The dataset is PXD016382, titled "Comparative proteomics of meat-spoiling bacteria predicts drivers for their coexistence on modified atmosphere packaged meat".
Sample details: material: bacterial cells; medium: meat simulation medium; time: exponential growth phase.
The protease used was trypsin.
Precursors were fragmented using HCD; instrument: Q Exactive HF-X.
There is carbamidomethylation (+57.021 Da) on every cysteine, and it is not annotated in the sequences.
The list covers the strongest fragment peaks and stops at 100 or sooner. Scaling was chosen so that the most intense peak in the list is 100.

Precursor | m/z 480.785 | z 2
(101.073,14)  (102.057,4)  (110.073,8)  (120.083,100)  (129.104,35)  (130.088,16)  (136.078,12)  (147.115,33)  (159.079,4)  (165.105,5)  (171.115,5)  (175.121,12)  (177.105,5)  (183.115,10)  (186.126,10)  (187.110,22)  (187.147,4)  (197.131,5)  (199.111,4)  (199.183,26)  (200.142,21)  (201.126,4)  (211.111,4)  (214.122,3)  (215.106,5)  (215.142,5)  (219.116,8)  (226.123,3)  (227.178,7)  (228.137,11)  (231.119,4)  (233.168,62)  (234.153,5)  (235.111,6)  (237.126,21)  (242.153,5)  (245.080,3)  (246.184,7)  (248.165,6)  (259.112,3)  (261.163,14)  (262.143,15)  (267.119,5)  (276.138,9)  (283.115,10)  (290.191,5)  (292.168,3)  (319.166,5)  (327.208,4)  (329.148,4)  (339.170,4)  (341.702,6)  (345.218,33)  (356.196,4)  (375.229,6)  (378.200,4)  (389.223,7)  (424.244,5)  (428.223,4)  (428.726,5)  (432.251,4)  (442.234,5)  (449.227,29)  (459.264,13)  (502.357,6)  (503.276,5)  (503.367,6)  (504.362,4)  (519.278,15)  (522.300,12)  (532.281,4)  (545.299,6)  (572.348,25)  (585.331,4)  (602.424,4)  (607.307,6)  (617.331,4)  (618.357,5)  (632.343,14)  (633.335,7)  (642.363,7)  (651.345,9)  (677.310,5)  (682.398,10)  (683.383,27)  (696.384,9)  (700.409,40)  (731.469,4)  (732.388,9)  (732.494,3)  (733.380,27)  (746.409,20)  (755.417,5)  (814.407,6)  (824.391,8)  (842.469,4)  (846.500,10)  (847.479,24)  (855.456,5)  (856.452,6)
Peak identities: 120.083 = immonium F | 233.168 = a2 | 700.409 = y6 | 129.104 = y1-H2O | 345.218 = y3 | 147.115 = y1 | 683.383 = y6-NH3 | 572.348 = y5 | 847.479 = y7 | 200.142 = int(LN-CO) | 130.088 = y1-NH3 | 101.073 = immonium Q | 261.163 = b2 | 459.264 = y4 | 228.137 = int(LN) | 682.398 = y6-H2O | 276.138 = int(FQ) | 696.384 = b6-NH3 | 389.223 = b3 | 341.702 = y6-H2O++ | 248.165 = y2 | 242.153 = int(QL) | 424.244 = y7++ | 442.234 = y4-NH3 | 171.115 = int(PT-CO) | 327.208 = y3-H2O | 199.111 = int(PT) | 356.196 = int(QLN)
Assignment: LFQLNPTK
Confidence in the match: very strong, 99%
Modified residues: none; Molecular formula: C45H73N11O12; Matched intensity: 50%; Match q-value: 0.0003; Source protein: Patatin-like phospholipase family protein (RAK27_17120, A0AAW9KE15)
Apparently also in the isolation window: M[Oxidation]YEFLDK, 2+, precursor 481.23. Ions: 262.143 = y2 | 375.229 = y3 | 522.300 = y4 | 651.345 = y5 | 814.407 = y6